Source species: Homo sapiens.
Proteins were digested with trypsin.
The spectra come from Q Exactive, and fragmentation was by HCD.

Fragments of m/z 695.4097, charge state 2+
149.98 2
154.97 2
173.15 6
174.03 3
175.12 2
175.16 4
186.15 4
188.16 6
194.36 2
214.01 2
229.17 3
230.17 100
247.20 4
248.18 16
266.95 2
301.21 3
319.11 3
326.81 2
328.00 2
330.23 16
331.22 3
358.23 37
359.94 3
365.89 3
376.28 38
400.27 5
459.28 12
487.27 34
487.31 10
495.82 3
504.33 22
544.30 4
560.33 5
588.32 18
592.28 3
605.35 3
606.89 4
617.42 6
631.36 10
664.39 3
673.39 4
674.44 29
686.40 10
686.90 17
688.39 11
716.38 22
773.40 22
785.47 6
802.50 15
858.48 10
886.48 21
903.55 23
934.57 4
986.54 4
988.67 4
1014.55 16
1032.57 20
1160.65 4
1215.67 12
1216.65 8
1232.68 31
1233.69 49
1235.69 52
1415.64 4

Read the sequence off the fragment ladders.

Precursor at m/z 695.4097 and 2+, hence neutral mass 1388.805 Da.

In the y series, reading runs from the C-terminus and begins at water plus a proton (19.018):
y1 376.28: +357.26 = K(+229.16)
y2 504.33: +128.05 = Q
y3 617.42: +113.09 = L/I
y4 674.44: +57.02 = G
y5 802.50: +128.06 = Q
y6 903.55: +101.05 = T
Delta mass, final y ion to intact peptide (MH+): 486.26 = maybe A + W, or C(+57.02) + P, or E + Q, after taking off the terminal +229.16; order not shown

b series read N-terminus first; origin at a proton (1.007):
b1 358.23: +357.22 = Q with the terminal +229.16
b2 487.27: +129.04 = E
b3 588.32: +101.05 = T
b4 716.38: +128.06 = Q
b5 773.40: +57.02 = G
b6 886.48: +113.08 = L/I
b7 1014.55: +128.07 = Q
Last b -> MH+ - H2O (whole peptide): 357.25 = K(+229.16)

Match: (+229.16)-QETQGLQK(+229.16), calculated mass 1388.803 Da. These steps cannot tell L from I.

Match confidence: almost certain
Peak annotations: 230.17 -> whole tag, 330.23 -> a1, 358.23 -> b1, 376.28 -> y1, 459.28 -> a2, 487.27 -> b2, 487.31 -> y2-NH3, 504.33 -> y2, 560.33 -> a3, 588.32 -> b3, 617.42 -> y3, 674.44 -> y4, 686.40 -> prec-H2O^2+, 686.90 -> prec-NH3^2+, 688.39 -> a4, 716.38 -> b4, 773.40 -> b5, 785.47 -> y5-NH3, 802.50 -> y5, 858.48 -> a6, 886.48 -> b6, 903.55 -> y6, 986.54 -> a7, 1014.55 -> b7